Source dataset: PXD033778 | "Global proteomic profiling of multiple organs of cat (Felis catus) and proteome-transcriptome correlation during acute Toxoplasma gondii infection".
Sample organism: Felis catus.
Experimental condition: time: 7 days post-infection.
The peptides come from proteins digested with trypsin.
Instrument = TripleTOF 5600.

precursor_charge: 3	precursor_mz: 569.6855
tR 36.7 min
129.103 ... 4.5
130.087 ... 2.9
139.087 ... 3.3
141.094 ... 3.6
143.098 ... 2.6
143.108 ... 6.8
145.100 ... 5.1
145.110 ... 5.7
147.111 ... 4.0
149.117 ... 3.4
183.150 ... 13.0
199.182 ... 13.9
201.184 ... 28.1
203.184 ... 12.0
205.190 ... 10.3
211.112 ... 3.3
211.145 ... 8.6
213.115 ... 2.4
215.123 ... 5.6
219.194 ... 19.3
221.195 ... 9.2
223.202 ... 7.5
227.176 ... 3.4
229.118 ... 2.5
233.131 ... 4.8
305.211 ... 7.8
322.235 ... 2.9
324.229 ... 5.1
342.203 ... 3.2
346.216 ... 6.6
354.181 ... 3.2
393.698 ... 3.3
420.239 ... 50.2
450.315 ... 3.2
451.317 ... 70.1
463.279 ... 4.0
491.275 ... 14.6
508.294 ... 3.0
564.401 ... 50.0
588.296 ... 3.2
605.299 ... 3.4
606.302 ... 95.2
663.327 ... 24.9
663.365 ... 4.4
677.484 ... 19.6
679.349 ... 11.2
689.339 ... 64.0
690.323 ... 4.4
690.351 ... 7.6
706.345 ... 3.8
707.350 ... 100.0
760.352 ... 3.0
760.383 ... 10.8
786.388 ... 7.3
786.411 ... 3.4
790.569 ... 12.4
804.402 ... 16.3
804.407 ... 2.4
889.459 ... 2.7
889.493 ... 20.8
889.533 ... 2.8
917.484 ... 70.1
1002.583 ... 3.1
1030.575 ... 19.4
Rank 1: [+304.2054]-DADTPILIIK[+304.2054] (99%)
Modified residues: an iTRAQ 8-plex tag on the N-terminus and an iTRAQ 8-plex tag on K10
Elemental formula: C64[13C]14H135N17[15N]2O22
Theoretical neutral mass: 1706.0439 Da
Precursor error: -5.4 ppm
Explained intensity: 72%
Protein's organism: Felis catus
Measured neutral mass: 1706.035 Da
Order taken from the database: none
Fragment annotation:
- y1, 451.317
- y2, 564.401
- y3, 677.484
- y4, 790.569
- b1, 420.239
- b2, 491.275
- b3, 606.302
- b4, 707.350
- b5, 804.402
- b6, 917.484
- b7, 1030.575
- b3-H2O, 588.296
- b4-H2O, 689.339
- b5-H2O, 786.388
- a2, 463.279
- a6, 889.493
- internal PI-CO, 183.150
- internal IL-CO, 199.182
- internal PI, 211.145
- internal IL, 227.176
- internal PIL, 324.229
- tag ion, 305.211